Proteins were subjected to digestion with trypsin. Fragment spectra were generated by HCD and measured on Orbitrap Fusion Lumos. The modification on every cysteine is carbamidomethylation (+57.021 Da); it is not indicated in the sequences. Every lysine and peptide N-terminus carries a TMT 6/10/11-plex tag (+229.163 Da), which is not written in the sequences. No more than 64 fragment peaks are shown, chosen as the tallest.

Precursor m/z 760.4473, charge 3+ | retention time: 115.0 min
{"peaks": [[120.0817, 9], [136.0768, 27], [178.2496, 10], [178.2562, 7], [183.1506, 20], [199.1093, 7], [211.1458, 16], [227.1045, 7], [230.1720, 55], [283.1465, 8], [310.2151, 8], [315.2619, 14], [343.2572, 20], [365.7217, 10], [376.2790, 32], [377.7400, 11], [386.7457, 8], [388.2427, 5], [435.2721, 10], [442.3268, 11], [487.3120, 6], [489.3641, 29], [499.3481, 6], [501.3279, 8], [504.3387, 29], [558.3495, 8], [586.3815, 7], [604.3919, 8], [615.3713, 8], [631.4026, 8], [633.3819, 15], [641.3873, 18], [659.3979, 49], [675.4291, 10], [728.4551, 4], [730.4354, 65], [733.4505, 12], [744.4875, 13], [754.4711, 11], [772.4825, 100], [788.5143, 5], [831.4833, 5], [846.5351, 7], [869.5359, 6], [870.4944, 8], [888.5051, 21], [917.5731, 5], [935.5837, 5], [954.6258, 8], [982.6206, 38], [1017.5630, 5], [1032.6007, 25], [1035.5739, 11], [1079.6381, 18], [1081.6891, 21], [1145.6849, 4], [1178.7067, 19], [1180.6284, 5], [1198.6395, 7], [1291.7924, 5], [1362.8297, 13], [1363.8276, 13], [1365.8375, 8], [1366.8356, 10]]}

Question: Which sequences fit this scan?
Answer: TGIGTLPIVYFGTPEQK
Confidence: 0.99

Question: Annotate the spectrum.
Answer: immonium F at 120.0817, immonium Y at 136.0768, int LP-CO at 183.1506, int TP at 199.1093, int LP at 211.1458, int PE at 227.1045, tag ion at 230.1720, int PIV at 310.2151, y4^2+ at 365.7217, y1 at 376.2790, b2 at 388.2427, y2-NH3 at 487.3120, b3 at 501.3279, y2 at 504.3387, b4 at 558.3495, y3-H2O at 615.3713, a5 at 631.4026, y3 at 633.3819, b5-H2O at 641.3873, b5 at 659.3979, y4 at 730.4354, a6 at 744.4875, b6-H2O at 754.4711, b6 at 772.4825, y5 at 831.4833, b7 at 869.5359, y6-H2O at 870.4944, y6 at 888.5051, a8 at 954.6258, b8 at 982.6206, y7-H2O at 1017.5630, y7 at 1035.5739, b9 at 1081.6891, y8-H2O at 1180.6284, y8 at 1198.6395

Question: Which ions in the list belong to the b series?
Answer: b2, b3, b4, b5, b6, b7, b8 and b9.